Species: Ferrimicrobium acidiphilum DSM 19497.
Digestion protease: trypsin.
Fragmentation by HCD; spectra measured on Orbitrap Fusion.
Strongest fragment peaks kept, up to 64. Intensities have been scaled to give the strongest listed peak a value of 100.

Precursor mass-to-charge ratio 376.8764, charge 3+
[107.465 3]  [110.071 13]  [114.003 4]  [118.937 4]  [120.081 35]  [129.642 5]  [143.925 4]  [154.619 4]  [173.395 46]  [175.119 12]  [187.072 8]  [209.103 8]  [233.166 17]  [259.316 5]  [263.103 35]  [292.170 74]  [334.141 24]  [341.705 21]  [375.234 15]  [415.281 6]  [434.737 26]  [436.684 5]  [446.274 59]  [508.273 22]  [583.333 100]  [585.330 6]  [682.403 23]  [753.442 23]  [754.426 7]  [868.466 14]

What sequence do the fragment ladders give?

For precursor m/z 376.8764 and charge 3+: neutral mass 1127.607 Da.

Start at 19.018 (water plus a proton) and follow the y series from the C-terminus:
y1 175.119: +156.101 = R
y3 375.234: +200.115 = tentatively L/I + S, or T + V, order unknown
y4 446.274: +71.040 = A
y5 583.333: +137.059 = H
y6 682.403: +99.070 = V
y7 753.442: +71.039 = A
y8 868.466: +115.024 = D
Spacing between the final y ion and MH+: 260.15 = tentatively F + L/I, order unknown

Partial sequence: [gap 260.15]DAVHA[gap 200.115]R.

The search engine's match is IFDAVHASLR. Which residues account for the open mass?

260.15: IF, 260.152 by calculation
200.115: SL, 200.116 by calculation
Whole peptide: calculated 1127.609 Da, measured 1127.607.

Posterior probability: 0.99
Peaks accounted for:
ion	m/z
H immonium	110.07
F immonium	120.08
y1	175.12
internal-DA	187.07
internal-HA	209.10
a2	233.17
internal-FD	263.10
y5^2	292.17
internal-FDA	334.14
y6^2	341.71
y3	375.23
y8^2	434.74
y4	446.27
y9^2	508.27
y5	583.33
y6	682.40
y7	753.44
y8	868.47